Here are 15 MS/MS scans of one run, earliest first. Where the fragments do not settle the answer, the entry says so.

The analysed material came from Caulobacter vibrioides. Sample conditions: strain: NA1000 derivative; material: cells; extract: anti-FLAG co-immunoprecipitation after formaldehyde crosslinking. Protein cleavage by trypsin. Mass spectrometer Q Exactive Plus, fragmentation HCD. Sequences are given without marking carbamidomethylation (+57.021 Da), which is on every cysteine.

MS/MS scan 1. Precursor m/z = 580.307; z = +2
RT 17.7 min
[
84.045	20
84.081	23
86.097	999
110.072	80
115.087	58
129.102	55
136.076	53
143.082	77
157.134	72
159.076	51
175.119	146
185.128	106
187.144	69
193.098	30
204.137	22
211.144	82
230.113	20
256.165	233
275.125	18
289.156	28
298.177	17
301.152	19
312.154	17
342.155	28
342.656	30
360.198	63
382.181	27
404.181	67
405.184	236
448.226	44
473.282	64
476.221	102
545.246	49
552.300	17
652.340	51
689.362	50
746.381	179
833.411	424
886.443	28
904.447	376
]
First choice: AAIASGSELGQR
P(correct): 99%
Elemental formula: C47H82N16O18 | Intensity explained: 71% | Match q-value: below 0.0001 | Measured neutral mass: 1158.599 Da | Order taken from the database: S7-E8, G10-Q11
Ion assignments: y1 at 175.119 | y3 at 360.198 | y4 at 473.282 | y6 at 689.362 | y7 at 746.381 | y8 at 833.411 | y9 at 904.447 | b2 at 143.082 | b3 at 256.165 | y9-H2O at 886.443 | a2 at 115.087 | internal AI-CO at 157.134 | internal AS at 159.076 | internal AI at 185.128 | immonium E-H2O at 84.045 | immonium L/I at 86.097

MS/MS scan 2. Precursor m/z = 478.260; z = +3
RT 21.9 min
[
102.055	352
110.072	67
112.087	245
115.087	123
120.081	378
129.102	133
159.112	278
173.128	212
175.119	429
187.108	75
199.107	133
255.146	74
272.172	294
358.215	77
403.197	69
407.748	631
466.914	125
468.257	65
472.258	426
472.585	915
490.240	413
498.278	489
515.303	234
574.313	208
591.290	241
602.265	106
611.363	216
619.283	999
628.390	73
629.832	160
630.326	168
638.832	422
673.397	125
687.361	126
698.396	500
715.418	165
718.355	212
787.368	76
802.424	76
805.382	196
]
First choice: REGFEVSISRPR
P(correct): 99%
Elemental formula: C61H101N21O19 | Intensity explained: 89% | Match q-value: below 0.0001 | Measured neutral mass: 1431.758 Da | Order taken from the database: G3-F4, S9-R10
Ion assignments: y1 at 175.119 | y2 at 272.172 | y4 at 515.303 | y5 at 628.390 | y6 at 715.418 | y6^2+ at 358.215 | y7^2+ at 407.748 | y10^2+ at 574.313 | y11^2+ at 638.832 | b4 at 490.240 | b5 at 619.283 | b6 at 718.355 | b7 at 805.382 | b7^2+ at 403.197 | b11^2+ at 629.832 | y2-NH3 at 255.146 | y4-NH3 at 498.278 | y5-NH3 at 611.363 | y6-NH3 at 698.396 | y11-NH3^2+ at 630.326 | b5-NH3 at 602.265 | b7-H2O at 787.368 | a5 at 591.290 | parent-H2O^3+ at 472.258 | parent-NH3^3+ at 472.585 | internal VS-CO at 159.112 | internal VS at 187.108 | immonium E at 102.055 | immonium R-NH3 at 112.087 | immonium F at 120.081

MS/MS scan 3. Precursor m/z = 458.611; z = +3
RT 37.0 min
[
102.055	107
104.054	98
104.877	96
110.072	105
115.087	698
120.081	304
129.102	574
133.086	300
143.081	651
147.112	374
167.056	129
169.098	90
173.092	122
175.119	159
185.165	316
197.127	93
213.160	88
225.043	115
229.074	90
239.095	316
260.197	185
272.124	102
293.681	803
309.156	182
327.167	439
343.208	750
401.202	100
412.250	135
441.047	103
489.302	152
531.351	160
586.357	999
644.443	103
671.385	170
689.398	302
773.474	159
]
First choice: FKAGALTVPASALK
P(correct): 90%
Elemental formula: C64H108N16O17 | Intensity explained: 52% | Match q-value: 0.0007 | Measured neutral mass: 1372.811 Da | Order taken from the database: F1-A3, G4-T7, A10-A12
Ion assignments: y1 at 147.112 | y2 at 260.197 | y5 at 489.302 | y6 at 586.357 | y6^2+ at 293.681 | y11^3+ at 343.208 | b7 at 689.398 | y1-H2O at 129.102 | b7-H2O at 671.385 | internal PASA at 327.167 | immonium F at 120.081

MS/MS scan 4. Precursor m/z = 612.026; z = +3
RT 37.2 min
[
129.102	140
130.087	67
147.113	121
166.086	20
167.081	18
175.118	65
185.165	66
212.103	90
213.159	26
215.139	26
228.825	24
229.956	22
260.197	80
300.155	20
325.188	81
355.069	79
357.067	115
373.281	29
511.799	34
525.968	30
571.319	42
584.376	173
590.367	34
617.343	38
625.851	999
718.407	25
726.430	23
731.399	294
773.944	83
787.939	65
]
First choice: RLRPGSQLNIDPNLLK
P(correct): 90%
Elemental formula: C80H140N26O23 | Intensity explained: 78% | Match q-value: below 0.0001 | Measured neutral mass: 1833.056 Da | Order taken from the database: R1-N9, I10-D11, P12-N13
Ion assignments: y1 at 147.113 | y2 at 260.197 | y3 at 373.281 | y5 at 584.376 | b9^2+ at 511.799 | b11^2+ at 625.851 | b13^2+ at 731.399 | b14^2+ at 787.939 | y1-H2O at 129.102 | y1-NH3 at 130.087 | y14-H2O^2+ at 773.944 | b11-NH3^2+ at 617.343 | internal PN at 212.103 | internal PNL at 325.188

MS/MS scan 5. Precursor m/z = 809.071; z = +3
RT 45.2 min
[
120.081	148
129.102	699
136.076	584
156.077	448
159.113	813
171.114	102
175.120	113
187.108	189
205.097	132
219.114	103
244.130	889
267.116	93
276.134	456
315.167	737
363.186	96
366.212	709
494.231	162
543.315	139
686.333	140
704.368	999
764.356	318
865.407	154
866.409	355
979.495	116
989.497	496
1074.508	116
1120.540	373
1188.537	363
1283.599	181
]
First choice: SVKDIKEQDVYMGDIPLMTDK
P(correct): 90%
Elemental formula: C105H173N25O36S2 | Intensity explained: 55% | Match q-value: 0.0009 | Measured neutral mass: 2424.191 Da | Order taken from the database: S1-V2, K3-I5, K6-V10, G13-I15, P16-L17, T19-K21
Ion assignments: y3 at 363.186 | y4 at 494.231 | y6 at 704.368 | y9 at 989.497 | y10 at 1120.540 | y11 at 1283.599 | b2 at 187.108 | b5 at 543.315 | y1-H2O at 129.102 | y2-H2O at 244.130 | a2 at 159.113 | immonium Y at 136.076

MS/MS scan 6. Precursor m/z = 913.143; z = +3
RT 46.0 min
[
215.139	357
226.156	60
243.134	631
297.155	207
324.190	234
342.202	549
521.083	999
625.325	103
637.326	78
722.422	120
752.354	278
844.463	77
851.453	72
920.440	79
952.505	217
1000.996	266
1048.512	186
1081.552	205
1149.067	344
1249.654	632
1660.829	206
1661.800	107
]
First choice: ELVVPAQPKDPDAQPAETEFVTISR
P(correct): 90%
Elemental formula: C121H193N31O41 | Intensity explained: 71% | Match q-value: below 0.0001 | Measured neutral mass: 2736.407 Da | Order taken from the database: E1-L2, P5-Q7, P8-D10, P11-Q14, P15-A16, F20-R25
Ion assignments: y6 at 722.422 | y7 at 851.453 | y8 at 952.505 | y9 at 1081.552 | y11 at 1249.654 | y11^2+ at 625.325 | y15 at 1660.829 | y18^2+ at 1000.996 | y21^2+ at 1149.067 | b2 at 243.134 | b3 at 342.202 | b3-H2O at 324.190 | a2 at 215.139 | internal PK at 226.156 | internal PAQ at 297.155 | internal PAQPKD at 637.326

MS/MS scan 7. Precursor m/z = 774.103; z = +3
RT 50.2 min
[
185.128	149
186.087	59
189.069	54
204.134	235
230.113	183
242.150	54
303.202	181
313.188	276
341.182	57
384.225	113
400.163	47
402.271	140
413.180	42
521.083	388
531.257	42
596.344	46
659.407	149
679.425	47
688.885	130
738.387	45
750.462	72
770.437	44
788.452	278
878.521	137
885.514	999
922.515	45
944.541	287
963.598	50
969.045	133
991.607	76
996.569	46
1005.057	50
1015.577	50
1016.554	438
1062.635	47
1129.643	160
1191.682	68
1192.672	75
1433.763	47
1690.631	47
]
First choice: ALQAPIRQIAENAGVEGSIVVGK
P(correct): 99%
Elemental formula: C101H174N30O32 | Intensity explained: 50% | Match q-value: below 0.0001 | Measured neutral mass: 2319.287 Da | Order taken from the database: A1-L2, P5-R7, G14-V15, G17-I19, G22-K23
Ion assignments: y2 at 204.134 | y3 at 303.202 | y4 at 402.271 | y7 at 659.407 | y8 at 788.452 | y10 at 944.541 | y11 at 1015.577 | y19^2+ at 969.045 | b2 at 185.128 | b3 at 313.188 | b4 at 384.225 | b7 at 750.462 | b8 at 878.521 | b9 at 991.607 | b10 at 1062.635 | b11 at 1191.682 | b11^2+ at 596.344 | b13^2+ at 688.885 | y8-H2O at 770.437 | internal NA at 186.087 | internal LQ at 242.150 | internal PIRQIA at 679.425

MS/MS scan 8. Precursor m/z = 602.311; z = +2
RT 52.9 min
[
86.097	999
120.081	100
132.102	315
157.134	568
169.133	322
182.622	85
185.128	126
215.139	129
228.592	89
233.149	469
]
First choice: ALDDAAATIETL
P(correct): 90%
Elemental formula: C51H86N12O21 | Intensity explained: 81% | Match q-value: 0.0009 | Measured neutral mass: 1202.607 Da | Order taken from the database: A1-L2, D3-E10
Ion assignments: y1 at 132.102 | y2 at 233.149 | b2 at 185.128 | y2-H2O at 215.139 | a2 at 157.134 | immonium L/I at 86.097

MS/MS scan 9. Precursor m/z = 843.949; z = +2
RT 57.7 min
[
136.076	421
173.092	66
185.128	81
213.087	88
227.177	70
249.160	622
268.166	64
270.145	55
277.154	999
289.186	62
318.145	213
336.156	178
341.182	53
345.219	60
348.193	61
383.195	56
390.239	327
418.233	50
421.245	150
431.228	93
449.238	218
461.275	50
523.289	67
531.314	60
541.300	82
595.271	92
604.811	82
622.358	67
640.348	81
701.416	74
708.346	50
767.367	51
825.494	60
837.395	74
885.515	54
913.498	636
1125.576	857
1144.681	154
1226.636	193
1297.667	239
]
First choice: YLIATPDPDAVLEAAK
P(correct): 99%
Elemental formula: C77H123N17O25 | Intensity explained: 74% | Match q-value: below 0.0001 | Measured neutral mass: 1685.883 Da | Order taken from the database: Y1-L2, P6-D7, P8-D9, A10-V11, A14-K16
Ion assignments: y3 at 289.186 | y4 at 418.233 | y5 at 531.314 | y7 at 701.416 | y9 at 913.498 | y11 at 1125.576 | y12 at 1226.636 | y13 at 1297.667 | b2 at 277.154 | b3 at 390.239 | b4 at 461.275 | y12-H2O^2+ at 604.811 | a2 at 249.160 | internal AT at 173.092 | internal IA at 185.128 | internal PD at 213.087 | internal LI at 227.177 | internal ATP at 270.145 | internal PDAV at 383.195 | internal PDPDAV at 595.271 | immonium Y at 136.076

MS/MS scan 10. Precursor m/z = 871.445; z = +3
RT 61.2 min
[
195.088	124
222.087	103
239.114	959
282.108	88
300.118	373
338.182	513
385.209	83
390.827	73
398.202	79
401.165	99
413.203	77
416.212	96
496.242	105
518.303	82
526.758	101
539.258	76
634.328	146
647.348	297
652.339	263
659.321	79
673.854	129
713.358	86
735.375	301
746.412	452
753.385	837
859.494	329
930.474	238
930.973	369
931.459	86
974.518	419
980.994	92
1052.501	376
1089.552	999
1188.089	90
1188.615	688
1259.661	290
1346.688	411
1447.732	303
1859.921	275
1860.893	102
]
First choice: THVNSLTPSDITSAVDDIVENTKR
P(correct): 99%
Elemental formula: C109H182N32O42 | Intensity explained: 91% | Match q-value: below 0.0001 | Measured neutral mass: 2611.313 Da | Order taken from the database: T1-H2, N4-S5, P8-D10, N21-R24
Ion assignments: y4 at 518.303 | y5 at 647.348 | y6 at 746.412 | y7 at 859.494 | y8 at 974.518 | y9 at 1089.552 | y10 at 1188.615 | y11 at 1259.661 | y12 at 1346.688 | y12^2+ at 673.854 | y13 at 1447.732 | y17 at 1859.921 | y17^2+ at 930.474 | y18^2+ at 980.994 | b2 at 239.114 | b3 at 338.182 | b5 at 539.258 | b6 at 652.339 | b7 at 753.385 | b10 at 1052.501 | b10^2+ at 526.758 | b6-H2O at 634.328 | b7-H2O at 735.375 | internal PSD-H2O at 282.108 | internal PSD at 300.118 | internal TPSD at 401.165 | internal PSDI at 413.203 | internal NSLT at 416.212 | y17^2+ M+1 at 930.973

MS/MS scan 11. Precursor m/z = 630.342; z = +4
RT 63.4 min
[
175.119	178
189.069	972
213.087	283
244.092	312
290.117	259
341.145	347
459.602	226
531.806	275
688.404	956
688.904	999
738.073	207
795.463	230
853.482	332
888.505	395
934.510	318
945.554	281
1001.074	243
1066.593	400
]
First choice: GMTPDQLADTLISLKKEQFNLR
P(correct): 90%
Elemental formula: C110H184N30O35S | Intensity explained: 79% | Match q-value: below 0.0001 | Measured neutral mass: 2517.339 Da | Order taken from the database: G1-M2, D5-L7, A8-L11, I12-L14, K16-L21
Ion assignments: y1 at 175.119 | y7 at 934.510 | y8^2+ at 531.806 | y11^2+ at 688.404 | y15^2+ at 888.505 | y18^2+ at 1066.593 | b2 at 189.069 | b3 at 290.117 | internal PD at 213.087 | internal DQ at 244.092 | internal PDQ at 341.145 | y11^2+ M+1 at 688.904

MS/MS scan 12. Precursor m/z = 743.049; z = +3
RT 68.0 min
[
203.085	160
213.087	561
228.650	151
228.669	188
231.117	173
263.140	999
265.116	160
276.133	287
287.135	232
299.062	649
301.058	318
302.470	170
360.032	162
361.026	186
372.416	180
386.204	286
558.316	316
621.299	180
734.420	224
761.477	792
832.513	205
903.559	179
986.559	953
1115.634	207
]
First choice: AGFVTYVMAGDPDAATTLSVLK
P(correct): 60%
Measured neutral mass: 2226.125 Da
Ion assignments: y7 at 761.477 | y8 at 832.513 | y9 at 903.559 | y11 at 1115.634 | y11^2+ at 558.316 | b3 at 276.133 | b6-H2O at 621.299

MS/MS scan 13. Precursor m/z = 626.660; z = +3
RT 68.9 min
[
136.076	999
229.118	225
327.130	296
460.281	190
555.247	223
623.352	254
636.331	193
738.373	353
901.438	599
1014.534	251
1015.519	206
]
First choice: LDPDNPLVLYDYALTR
P(correct): 90%
Elemental formula: C86H132N20O27 | Intensity explained: 95% | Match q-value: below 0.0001 | Measured neutral mass: 1876.958 Da | Order taken from the database: L1-D2, P3-N5, P6-V8, A13-R16
Ion assignments: y4 at 460.281 | y5 at 623.352 | y6 at 738.373 | y7 at 901.438 | y8 at 1014.534 | b2 at 229.118 | b5 at 555.247 | internal PDN at 327.130 | internal PDNPLV at 636.331 | immonium Y at 136.076

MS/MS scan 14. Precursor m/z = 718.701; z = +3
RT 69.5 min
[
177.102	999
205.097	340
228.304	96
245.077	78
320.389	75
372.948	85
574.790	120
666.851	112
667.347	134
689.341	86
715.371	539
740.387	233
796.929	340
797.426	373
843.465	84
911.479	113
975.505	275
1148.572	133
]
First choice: GFEDLLFALSSMKPADREK
P(correct): 90%
Elemental formula: C96H152N24O30S | Intensity explained: 89% | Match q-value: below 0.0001 | Measured neutral mass: 2153.081 Da | Order taken from the database: G1-F2, E3-L5, A8-L9, S10-M12, P14-K19
Ion assignments: y6 at 715.371 | y7 at 843.465 | y10 at 1148.572 | y10^2+ at 574.790 | y12^2+ at 666.851 | y13^2+ at 740.387 | y14^2+ at 796.929 | y17^2+ at 975.505 | b2 at 205.097 | a2 at 177.102 | internal ED at 245.077 | y12^2+ M+1 at 667.347 | y14^2+ M+1 at 797.426

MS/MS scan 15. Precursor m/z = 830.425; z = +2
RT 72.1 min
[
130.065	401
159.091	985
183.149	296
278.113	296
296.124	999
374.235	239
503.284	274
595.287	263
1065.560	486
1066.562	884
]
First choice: (-17.03)-QSPLWSGSAFIEGGLK
P(correct): 90%
Elemental formula: C77H114N18O23 | Intensity explained: 69% | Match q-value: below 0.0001 | Measured neutral mass: 1658.835 Da | Order taken from the database: Q1-P3, L4-W5, S6-I11, G13-K16
Ion assignments: y4 at 374.235 | y5 at 503.284 | y11 at 1065.560 | b3 at 296.124 | b5 at 595.287 | b3-H2O at 278.113 | immonium W at 159.091